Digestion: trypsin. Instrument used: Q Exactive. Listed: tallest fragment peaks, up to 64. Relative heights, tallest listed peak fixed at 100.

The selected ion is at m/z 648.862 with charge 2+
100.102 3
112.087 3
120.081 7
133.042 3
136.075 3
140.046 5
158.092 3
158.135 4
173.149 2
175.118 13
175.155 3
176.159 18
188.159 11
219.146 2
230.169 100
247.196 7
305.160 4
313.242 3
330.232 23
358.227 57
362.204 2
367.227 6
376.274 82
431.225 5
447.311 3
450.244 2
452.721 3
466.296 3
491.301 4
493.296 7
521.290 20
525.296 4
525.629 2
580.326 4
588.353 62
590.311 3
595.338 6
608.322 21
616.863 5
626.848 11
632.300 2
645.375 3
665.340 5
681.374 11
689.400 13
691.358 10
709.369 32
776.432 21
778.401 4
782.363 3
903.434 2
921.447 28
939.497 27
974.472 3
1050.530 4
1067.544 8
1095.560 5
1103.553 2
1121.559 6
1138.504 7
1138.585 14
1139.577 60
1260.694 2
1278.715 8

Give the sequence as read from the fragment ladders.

Precursor m/z = 648.862, charge = 2+, neutral mass = 1295.709 Da.

y ladder from the C-terminus, baseline water + proton = 19.018:
y1 376.274: +357.256 = K(+229.16)
y2 491.301: +115.027 = D
y3 588.353: +97.052 = P
y4 689.400: +101.047 = T
y5 776.432: +87.032 = S
y6 939.497: +163.065 = Y
From the last y ion to the intact peptide (MH+): 357.22 = Q with the terminal +229.16

The b ladder begins at 1.007 (a proton) and is read from the N-terminus:
b1 358.227: +357.220 = Q with the terminal +229.16
b2 521.290: +163.063 = Y
b3 608.322: +87.032 = S
b4 709.369: +101.047 = T
b6 921.447: +212.078 = a gap that fits D + P (order open)
Difference between MH+ less water and the last b ion: 357.26 = K(+229.16)

Record: peptide (tmt)-QYSTPDK(tmt), matched; mass 1295.713 Da, calculated.

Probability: 0.99
Matched peaks:
immonium Y	136.075
cleaved tag	230.169
a1	330.232
b1	358.227
y1	376.274
y2	491.301
a2	493.296
b2	521.290
a3	580.326
y3	588.353
b3-H2O	590.311
b3	608.322
a4	681.374
y4	689.400
b4-H2O	691.358
b4	709.369
y5	776.432
b6-H2O	903.434
b6	921.447
y6	939.497